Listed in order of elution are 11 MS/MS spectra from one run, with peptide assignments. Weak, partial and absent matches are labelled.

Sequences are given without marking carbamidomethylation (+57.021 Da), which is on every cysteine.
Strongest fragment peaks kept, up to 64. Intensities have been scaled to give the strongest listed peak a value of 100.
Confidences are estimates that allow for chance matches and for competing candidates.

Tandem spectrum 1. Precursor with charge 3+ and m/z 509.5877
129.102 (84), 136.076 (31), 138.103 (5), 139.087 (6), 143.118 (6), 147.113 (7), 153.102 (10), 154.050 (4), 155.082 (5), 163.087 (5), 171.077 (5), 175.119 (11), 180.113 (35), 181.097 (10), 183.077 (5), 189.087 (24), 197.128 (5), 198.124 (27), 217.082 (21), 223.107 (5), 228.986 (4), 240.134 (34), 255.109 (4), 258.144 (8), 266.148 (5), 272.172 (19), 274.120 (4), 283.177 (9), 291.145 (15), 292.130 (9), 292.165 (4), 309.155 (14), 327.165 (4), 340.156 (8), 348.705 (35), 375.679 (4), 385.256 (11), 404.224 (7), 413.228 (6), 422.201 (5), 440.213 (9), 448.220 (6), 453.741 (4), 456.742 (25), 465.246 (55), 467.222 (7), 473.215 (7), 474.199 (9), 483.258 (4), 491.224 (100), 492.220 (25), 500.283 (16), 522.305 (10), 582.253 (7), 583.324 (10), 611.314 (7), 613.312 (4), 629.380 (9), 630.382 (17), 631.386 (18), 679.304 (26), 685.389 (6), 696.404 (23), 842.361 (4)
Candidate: no reliable match

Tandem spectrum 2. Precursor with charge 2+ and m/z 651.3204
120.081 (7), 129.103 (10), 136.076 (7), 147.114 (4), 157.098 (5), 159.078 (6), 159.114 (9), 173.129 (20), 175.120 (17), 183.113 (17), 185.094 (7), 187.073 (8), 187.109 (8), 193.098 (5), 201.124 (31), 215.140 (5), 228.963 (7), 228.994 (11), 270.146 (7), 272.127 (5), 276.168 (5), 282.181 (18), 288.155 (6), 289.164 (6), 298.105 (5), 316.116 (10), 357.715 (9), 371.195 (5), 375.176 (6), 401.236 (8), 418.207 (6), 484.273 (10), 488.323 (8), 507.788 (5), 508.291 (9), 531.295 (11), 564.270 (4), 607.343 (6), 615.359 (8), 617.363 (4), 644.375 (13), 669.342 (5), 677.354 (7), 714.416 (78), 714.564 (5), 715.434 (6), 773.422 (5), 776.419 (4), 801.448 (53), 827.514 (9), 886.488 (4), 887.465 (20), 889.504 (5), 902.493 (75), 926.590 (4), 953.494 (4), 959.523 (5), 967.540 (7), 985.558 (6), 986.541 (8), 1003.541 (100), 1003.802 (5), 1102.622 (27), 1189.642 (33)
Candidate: EGEVNELLQ(deam)NR
P(correct): 75%
Not ruled out: EGEVNELLQN(deam)R - 10%
Too few site-determining ions to place the modification firmly.
Peaks accounted for (top candidate): y7 (887.465), y1 (175.120), y5 (644.375), y4 (531.295), b3 (316.116), y8 (986.541), b2 (187.073), y3 (418.207), y2 (289.164), a2 (159.078), b3-H2O (298.105), y6 (773.422)

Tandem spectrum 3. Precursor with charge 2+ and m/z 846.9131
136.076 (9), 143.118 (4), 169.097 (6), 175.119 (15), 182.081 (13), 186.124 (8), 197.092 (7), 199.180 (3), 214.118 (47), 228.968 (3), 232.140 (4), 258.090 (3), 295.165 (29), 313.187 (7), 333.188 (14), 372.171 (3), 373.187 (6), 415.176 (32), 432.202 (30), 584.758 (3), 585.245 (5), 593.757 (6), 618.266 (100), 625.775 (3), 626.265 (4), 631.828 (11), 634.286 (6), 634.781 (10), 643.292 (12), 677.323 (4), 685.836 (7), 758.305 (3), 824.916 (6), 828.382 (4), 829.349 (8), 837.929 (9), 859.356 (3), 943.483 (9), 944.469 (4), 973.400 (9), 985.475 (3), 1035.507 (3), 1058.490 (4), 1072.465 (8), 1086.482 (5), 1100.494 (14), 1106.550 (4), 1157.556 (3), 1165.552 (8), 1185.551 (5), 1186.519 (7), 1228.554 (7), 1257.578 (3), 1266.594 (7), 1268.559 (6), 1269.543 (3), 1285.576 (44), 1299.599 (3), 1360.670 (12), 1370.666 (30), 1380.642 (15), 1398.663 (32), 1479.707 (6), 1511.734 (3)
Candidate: VNVNTGDREDQGILY
P(correct): 99%
Not ruled out: n/a
Peaks accounted for: b2 (214.118), b12 (1285.576), b13 (1398.663), a13 (1370.666), y2 (295.165), y12 (1380.642), b10 (1100.494), y1 (182.081), b12 2+ (643.292), b12-NH3 2+ (634.781), immonium Y (136.076), y10 (1165.552), a2 (186.124), b11 (1228.554), y11 (1266.594), b2-NH3 (197.092), b3 (313.187), y13 (1479.707), b12-NH3 (1268.559), b12-H2O 2+ (634.286), a12 (1257.578), b14 (1511.734), b9 (985.475)

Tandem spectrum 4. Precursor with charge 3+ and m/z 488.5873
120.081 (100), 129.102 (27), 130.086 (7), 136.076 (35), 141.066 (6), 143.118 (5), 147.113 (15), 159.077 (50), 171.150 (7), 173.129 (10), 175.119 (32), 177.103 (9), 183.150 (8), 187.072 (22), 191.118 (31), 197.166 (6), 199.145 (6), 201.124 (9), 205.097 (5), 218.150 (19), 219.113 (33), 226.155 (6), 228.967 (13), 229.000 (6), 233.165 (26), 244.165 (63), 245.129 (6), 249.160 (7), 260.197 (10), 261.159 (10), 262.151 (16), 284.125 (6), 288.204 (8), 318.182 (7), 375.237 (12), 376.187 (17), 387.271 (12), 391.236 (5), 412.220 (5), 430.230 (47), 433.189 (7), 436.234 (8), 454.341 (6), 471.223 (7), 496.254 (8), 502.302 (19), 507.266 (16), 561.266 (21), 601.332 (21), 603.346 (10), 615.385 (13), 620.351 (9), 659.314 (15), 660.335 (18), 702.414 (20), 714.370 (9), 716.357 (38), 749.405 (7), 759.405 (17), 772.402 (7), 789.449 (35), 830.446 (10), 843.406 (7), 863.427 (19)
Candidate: RM(ox)EPIAEIAFNR picked at isotope +1
P(correct): 55%
Not ruled out: n/a
Peaks accounted for: immonium F (120.081), y1 (175.119), y4 (507.266), y5 (620.351), b6 (714.370), y3 (436.234), b7 (843.406), b3 (433.189), y6 (749.405)

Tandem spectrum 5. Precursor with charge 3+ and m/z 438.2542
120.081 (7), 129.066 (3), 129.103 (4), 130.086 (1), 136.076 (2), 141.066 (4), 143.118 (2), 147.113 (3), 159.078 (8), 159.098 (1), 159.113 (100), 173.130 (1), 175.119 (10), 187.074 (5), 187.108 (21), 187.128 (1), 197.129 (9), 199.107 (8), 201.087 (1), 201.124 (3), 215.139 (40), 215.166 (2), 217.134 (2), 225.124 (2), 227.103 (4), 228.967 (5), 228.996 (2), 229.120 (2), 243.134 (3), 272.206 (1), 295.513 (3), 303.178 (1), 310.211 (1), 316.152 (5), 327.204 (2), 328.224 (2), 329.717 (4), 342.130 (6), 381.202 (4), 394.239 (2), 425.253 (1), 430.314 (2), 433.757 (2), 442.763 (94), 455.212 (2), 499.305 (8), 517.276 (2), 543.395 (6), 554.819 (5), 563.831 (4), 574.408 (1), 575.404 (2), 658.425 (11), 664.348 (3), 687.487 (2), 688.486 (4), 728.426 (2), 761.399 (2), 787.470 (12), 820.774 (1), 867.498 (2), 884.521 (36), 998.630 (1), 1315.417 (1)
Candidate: SVEIPEDILK(me)R
P(correct): 90%
Not ruled out: n/a
Peaks accounted for: a2 (159.113), y7 2+ (442.763), EI-CO internal (215.139), y7 (884.521), b2 (187.108), y6 (787.470), y5 (658.425), y1 (175.119), PE-CO internal (199.107), y8 2+ (499.305), PED internal (342.130), y4 (543.395), y9-H2O 2+ (554.819), b3 (316.152), y9 2+ (563.831), y5 2+ (329.717), PE internal (227.103), EI internal (243.134), VE-CO internal (201.124), VE internal (229.120), IPED internal (455.212), EI-H2O internal (225.124), y6 2+ (394.239), y7-NH3 (867.498), y3 (430.314), y7-H2O 2+ (433.757), y4 2+ (272.206)

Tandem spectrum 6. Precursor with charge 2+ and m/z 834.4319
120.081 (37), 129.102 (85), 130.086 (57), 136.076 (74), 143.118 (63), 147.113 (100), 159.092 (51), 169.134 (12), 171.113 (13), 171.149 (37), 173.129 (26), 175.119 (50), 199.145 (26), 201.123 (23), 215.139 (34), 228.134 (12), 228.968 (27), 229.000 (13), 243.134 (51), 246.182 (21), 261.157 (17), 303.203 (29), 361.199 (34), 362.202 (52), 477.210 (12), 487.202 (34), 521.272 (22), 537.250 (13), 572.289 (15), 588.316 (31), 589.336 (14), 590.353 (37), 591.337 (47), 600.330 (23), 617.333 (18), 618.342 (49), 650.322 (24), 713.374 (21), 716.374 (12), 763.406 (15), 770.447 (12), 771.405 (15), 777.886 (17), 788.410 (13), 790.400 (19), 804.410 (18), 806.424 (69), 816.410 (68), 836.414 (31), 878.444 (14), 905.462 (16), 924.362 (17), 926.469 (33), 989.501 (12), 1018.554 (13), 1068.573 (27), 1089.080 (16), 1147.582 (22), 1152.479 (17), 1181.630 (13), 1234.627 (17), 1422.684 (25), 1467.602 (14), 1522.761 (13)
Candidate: LEEDIK(me)YLESMGVK
P(correct): 90%
Not ruled out: n/a
Peaks accounted for: y1 (147.113), y1-H2O (129.102), immonium Y (136.076), y1-NH3 (130.086), b2 (243.134), y10 2+ (591.337), a2 (215.139), b4 (487.202), y8 (926.469), y3 (303.203), y9 (1068.573), b12 (1422.684), y6 (650.322), y5 (521.272), b9 (1147.582), y2 (246.182), y12 2+ (713.374), y13 2+ (777.886), b10 (1234.627), b7 (905.462), y7 (763.406), b8 (1018.554)

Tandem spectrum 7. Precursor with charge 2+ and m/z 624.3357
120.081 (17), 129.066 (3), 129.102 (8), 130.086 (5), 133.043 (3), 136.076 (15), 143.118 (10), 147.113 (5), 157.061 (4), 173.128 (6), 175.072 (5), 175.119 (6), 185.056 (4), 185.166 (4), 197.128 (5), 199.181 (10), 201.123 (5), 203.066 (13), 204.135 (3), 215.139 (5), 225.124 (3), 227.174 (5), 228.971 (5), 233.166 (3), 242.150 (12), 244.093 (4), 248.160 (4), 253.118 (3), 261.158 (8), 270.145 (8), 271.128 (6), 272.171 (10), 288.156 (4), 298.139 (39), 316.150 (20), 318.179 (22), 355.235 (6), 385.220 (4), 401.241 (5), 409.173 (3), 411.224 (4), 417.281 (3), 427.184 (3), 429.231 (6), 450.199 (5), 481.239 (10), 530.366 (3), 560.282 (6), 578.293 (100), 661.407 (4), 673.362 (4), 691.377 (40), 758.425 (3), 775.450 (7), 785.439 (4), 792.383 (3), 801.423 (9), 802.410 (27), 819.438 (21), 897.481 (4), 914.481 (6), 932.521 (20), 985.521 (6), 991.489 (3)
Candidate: N(deam)SLLQLPYGGGK
P(correct): 99%
Not ruled out: n/a
Peaks accounted for: y6 (578.293), y7 (691.377), b3-H2O (298.139), y8-NH3 (802.410), y4 (318.179), y8 (819.438), y9 (932.521), b3 (316.150), immonium Y (136.076), b2 (203.066), LQ internal (242.150), y5 (481.239), LL-CO internal (199.181), y1-H2O (129.102), y3 (261.158), LLQ internal (355.235), b4 (429.231), SL-CO internal (173.128), a2 (175.072), y1 (147.113), SL internal (201.123), a4 (401.241), LL internal (227.174), y1-NH3 (130.086), a3 (288.156), b4-H2O (411.224), b2-H2O (185.056), y2 (204.135)

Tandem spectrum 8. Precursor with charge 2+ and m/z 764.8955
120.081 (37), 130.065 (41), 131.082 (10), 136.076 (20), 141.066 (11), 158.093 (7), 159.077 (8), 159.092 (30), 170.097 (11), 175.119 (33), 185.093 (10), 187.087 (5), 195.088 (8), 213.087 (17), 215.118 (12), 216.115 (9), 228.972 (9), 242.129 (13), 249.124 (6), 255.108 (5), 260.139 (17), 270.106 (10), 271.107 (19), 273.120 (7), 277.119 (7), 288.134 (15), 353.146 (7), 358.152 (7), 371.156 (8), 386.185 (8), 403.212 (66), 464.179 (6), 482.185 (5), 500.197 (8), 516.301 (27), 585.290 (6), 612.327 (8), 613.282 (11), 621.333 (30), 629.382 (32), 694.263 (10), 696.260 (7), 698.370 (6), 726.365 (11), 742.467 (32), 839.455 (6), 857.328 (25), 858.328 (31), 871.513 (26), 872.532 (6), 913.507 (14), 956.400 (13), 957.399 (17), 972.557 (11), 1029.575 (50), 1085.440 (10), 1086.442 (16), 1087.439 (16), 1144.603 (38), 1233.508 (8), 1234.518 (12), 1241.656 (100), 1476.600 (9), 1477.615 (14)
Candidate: WTPDGSE(me)LLIPMR
P(correct): 60%
Not ruled out: n/a
Peaks accounted for: y11 (1241.656), y3 (403.212), y9 (1029.575), y10 (1144.603), y1 (175.119), y6 (742.467), y5 (629.382), immonium W (159.092), y11 2+ (621.333), y4 (516.301), PD internal (213.087), a2 (260.139), b2 (288.134), y8 (972.557), PDGSE(me)L internal (613.282), PD-CO internal (185.093), PDG internal (270.106), y11-H2O 2+ (612.327), y3-NH3 (386.185), TPDG internal (371.156), PDGSE(me) internal (500.197), y1-NH3 (158.093)

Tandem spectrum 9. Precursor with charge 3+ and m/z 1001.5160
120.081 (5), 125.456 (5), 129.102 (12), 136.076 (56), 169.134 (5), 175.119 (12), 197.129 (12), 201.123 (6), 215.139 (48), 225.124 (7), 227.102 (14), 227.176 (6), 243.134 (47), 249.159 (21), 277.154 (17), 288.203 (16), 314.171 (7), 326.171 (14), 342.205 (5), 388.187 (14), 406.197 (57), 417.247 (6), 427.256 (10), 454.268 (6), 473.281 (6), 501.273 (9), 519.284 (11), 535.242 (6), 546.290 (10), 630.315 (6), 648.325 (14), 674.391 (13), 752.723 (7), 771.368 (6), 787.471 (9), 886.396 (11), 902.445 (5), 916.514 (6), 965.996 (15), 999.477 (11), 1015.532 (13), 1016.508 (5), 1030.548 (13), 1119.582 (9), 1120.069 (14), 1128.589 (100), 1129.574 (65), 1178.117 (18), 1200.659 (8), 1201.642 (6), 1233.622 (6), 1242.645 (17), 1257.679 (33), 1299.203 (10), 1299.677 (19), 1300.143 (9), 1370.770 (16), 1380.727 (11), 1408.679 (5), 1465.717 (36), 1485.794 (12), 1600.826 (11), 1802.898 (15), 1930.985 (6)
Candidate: EIYIEVPEVKW(ox)DDIGGLNEIKEELR
P(correct): 75%
Not ruled out: n/a
Peaks accounted for: y19 2+ (1128.589), b3 (406.197), immonium Y (136.076), a2 (215.139), b2 (243.134), y11 (1257.679), IY-CO internal (249.159), y20 2+ (1178.117), y21 2+ (1242.645), IY internal (277.154), y2 (288.203), y12 (1370.770), y16 2+ (965.996), b15 (1802.898), b5 (648.325), EVP internal (326.171), b3-H2O (388.187), y19-NH3 2+ (1120.069), PE internal (227.102), y17 2+ (1015.532), y8 (1030.548), y5 (674.391), y1 (175.119), y13 (1485.794), VP internal (197.129), y23 2+ (1380.727), y14 (1600.826), b4 (519.284), y4 (546.290), y19-H2O 2+ (1119.582), y6 (787.471), b4-H2O (501.273), b10 (1200.659), b2-H2O (225.124), y3 (417.247), b5-H2O (630.315), y7 (916.514), PEVKW(ox)D internal (771.368), y16 (1930.985), y21-H2O 2+ (1233.622), PEVK internal (454.268), VP-CO internal (169.134), IEV internal (342.205)

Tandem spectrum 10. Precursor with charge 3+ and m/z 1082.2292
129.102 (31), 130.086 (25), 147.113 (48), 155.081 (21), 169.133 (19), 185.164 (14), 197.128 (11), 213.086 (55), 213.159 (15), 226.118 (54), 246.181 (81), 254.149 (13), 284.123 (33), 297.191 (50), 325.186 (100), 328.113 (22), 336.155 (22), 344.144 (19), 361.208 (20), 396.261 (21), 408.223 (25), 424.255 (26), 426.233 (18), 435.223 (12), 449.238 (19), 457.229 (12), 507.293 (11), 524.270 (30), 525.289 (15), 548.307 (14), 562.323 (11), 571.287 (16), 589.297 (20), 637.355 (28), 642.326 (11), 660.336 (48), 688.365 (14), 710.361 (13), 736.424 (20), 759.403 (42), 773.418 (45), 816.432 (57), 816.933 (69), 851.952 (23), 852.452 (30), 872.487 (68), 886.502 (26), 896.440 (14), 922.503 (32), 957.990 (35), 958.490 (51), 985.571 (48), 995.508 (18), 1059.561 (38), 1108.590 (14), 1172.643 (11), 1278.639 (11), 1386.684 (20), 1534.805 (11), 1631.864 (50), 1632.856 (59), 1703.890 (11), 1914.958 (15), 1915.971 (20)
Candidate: VPGSVTYAIIVEDPDAPGGTFVHWVIYN(deam)VK
P(correct): 90%
Not ruled out: n/a
Peaks accounted for: y2 (246.181), y1 (147.113), y8 (1059.561), y7 (922.503), y1-H2O (129.102), y4 (524.270), y5 (637.355), y1-NH3 (130.086), y6 (736.424), y3 (361.208), a2 (169.133), b3 (254.149), b2 (197.128)

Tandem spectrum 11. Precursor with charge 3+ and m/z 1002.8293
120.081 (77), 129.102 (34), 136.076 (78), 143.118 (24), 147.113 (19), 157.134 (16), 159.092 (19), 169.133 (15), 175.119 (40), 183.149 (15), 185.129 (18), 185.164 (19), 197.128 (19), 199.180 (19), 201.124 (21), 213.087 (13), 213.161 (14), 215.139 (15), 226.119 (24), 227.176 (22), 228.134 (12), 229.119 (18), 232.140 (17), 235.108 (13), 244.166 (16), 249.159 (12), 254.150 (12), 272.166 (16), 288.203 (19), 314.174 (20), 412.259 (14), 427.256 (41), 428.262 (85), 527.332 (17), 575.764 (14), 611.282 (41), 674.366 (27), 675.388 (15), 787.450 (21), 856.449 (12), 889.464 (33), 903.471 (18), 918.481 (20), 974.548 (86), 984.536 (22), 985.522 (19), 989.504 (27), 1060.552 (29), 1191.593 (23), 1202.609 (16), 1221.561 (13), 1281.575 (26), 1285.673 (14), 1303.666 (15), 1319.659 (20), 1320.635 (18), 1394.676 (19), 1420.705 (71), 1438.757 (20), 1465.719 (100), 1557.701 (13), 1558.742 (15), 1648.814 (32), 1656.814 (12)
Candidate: DFLNDRVEYEIYVFGEQTM(ox)IVPVGR picked at isotope +1
P(correct): 85%
Not ruled out: n/a
Peaks accounted for: y4 (428.262), immonium Y (136.076), immonium F (120.081), y1 (175.119), b10 (1281.575), y7 (787.450), y16-H2O 2+ (918.481), b11 (1394.676), y5 (527.332), y2 (232.140), y11 (1202.609), b12 (1557.701), a2 (235.108), b13 (1656.814), PVG internal (254.150)

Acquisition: Sample details: organism: Metallosphaera javensis; material: whole cells; treatment: none (host monoculture). The protein sample was treated with trypsin for digestion. The measurements used Orbitrap Exploris 480 as the mass spectrometer and HCD for fragmentation.